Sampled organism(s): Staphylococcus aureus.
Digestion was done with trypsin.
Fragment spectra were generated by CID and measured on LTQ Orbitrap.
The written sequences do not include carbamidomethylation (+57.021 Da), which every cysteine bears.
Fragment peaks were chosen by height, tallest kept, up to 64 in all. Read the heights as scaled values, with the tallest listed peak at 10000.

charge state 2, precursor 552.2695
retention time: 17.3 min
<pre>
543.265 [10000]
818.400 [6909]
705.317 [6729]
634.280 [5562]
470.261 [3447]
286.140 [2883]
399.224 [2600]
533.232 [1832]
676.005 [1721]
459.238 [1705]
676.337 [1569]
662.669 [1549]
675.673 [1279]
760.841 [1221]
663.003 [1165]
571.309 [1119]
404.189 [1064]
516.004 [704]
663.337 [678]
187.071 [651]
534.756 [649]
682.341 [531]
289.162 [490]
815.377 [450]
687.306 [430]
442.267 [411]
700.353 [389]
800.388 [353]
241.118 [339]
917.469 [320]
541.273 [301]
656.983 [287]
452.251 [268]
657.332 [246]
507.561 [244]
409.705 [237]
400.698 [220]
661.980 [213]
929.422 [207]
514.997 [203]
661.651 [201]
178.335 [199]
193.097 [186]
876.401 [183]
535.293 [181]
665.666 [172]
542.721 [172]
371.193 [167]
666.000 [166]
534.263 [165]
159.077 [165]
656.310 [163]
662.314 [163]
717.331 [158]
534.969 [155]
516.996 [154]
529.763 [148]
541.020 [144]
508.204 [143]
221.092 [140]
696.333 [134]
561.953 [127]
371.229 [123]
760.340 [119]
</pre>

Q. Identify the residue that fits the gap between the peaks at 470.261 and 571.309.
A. The gap amounts to 101.048; the matching residue is threonine (T) at residue mass 101.048.

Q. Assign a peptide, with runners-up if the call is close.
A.
1. DAVLATEDNR	99%

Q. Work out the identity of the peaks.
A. 543.265 (precursor-H2O^2+), 818.400 (y(7)), 705.317 (y(6)), 634.280 (y(5)), 470.261 (b(5)), 286.140 (b(3)), 399.224 (b(4)), 533.232 (y(4)), 459.238 (y(8)^2+), 571.309 (b(6)), 404.189 (y(3)), 187.071 (b(2)), 682.341 (b(7)-H2O), 289.162 (y(2)), 815.377 (b(8)), 687.306 (y(6)-H2O), 442.267 (a(5)), 700.353 (b(7)), 800.388 (y(7)-H2O), 917.469 (y(8)), 452.251 (b(5)-H2O), 409.705 (y(7)^2+), 400.698 (y(7)-H2O^2+), 929.422 (b(9)), 159.077 (a(2)), 371.229 (a(4))

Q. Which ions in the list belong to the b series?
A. b2, b3, b4, b5, b6, b7, b8 and b9.